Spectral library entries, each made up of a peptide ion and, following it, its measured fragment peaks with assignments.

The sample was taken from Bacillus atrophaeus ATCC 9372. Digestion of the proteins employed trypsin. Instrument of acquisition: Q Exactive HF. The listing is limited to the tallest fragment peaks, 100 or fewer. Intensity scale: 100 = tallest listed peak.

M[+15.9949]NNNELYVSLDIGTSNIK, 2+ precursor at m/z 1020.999
217.082 [19]
262.085 [16] b2+
298.444 [14]
325.185 [17]
368.295 [16]
601.300 [19]
619.218 [25] b5+
619.336 [34] y6+
705.557 [18]
732.424 [37] y7+
744.420 [22]
847.452 [18] y8+
848.414 [50]
852.960 [23]
944.517 [28]
945.006 [21]
960.544 [20] y9+
1001.550 [49]
1047.551 [60] y10+
1048.569 [37]
1081.477 [19] b9+
1146.617 [42] y11+
1309.683 [56] y12+
1321.615 [19]
1530.794 [100]
Certainty: 99%

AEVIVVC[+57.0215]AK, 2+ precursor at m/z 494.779
70.065 [31]
72.081 [31] immonium V
74.061 [7]
84.045 [12] immonium E-H2O
84.081 [28] immonium K-NH3
86.097 [100] immonium L/I
102.055 [12] immonium E
110.071 [15]
120.081 [29]
129.102 [39] y1-H2O+
130.086 [10] y1-NH3+
136.075 [35]
147.112 [18] y1+
173.092 [44] a2+
175.118 [9]
185.165 [18] int VI-CO
187.144 [47]
199.179 [6]
201.087 [70] b2+
201.122 [6] y2-NH3+
207.112 [11]
213.160 [9] int VI
213.436 [5]
215.139 [25]
235.107 [7]
237.124 [7]
300.155 [23] b3+
303.427 [7]
322.185 [6]
327.212 [7]
378.181 [17] y3+
386.717 [21]
412.298 [6]
416.224 [22]
438.193 [7]
451.195 [10]
477.250 [23] y4+
514.274 [9]
527.322 [7]
544.319 [15]
576.315 [40] y5+
659.347 [16]
689.402 [30] y6+
772.430 [14]
786.947 [5]
788.459 [8] y7+
789.467 [9]
824.426 [7] b8-H2O+
Certainty: 99%

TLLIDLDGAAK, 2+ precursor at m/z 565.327
84.045 [3]
84.081 [5] immonium K-NH3
85.382 [1]
86.097 [38] immonium L/I
101.071 [7]
104.053 [17]
107.519 [1]
120.081 [18]
127.574 [1]
129.102 [6] y1-H2O+
130.086 [3] y1-NH3+
136.075 [3]
142.121 [1]
143.117 [5]
147.112 [4] y1+
154.615 [1]
169.133 [2]
172.115 [13]
175.118 [2]
187.144 [100] a2+
199.180 [15] int LL-CO
200.140 [2] y2-H2O+
215.138 [61] b2+
217.136 [53]
218.148 [4] y2+
219.131 [2]
227.176 [6] int LL
229.116 [1] int ID
232.140 [18]
233.166 [1]
244.092 [2] int DGA
245.131 [11]
257.772 [1]
262.118 [6]
265.036 [1]
270.184 [1]
283.201 [2]
286.137 [1] int LDG
289.185 [2] y3+
303.471 [2]
311.174 [1]
328.222 [12] b3+
342.202 [3] int LID
346.207 [15] y4+
347.166 [5]
353.216 [1]
357.174 [2] int LDGA
392.196 [1]
401.163 [2] int DLDG
425.180 [2]
429.607 [1]
460.252 [6]
461.234 [7] y5+
472.201 [4]
493.245 [2]
543.238 [4]
552.403 [1]
557.298 [2]
574.316 [12] y6+
581.309 [1]
585.286 [3]
604.260 [3]
612.310 [1]
614.284 [1]
623.315 [8]
655.786 [2]
656.320 [2]
669.783 [10]
689.345 [37] y7+
712.325 [1]
716.345 [1]
719.342 [2]
720.320 [2]
737.356 [14]
744.350 [2]
752.385 [2]
761.378 [3]
774.390 [2]
783.390 [6]
784.424 [2] y8-H2O+
802.429 [33] y8+
867.395 [3]
884.424 [36]
915.512 [31] y9+
997.510 [3]
1049.948 [1]
Certainty: 99%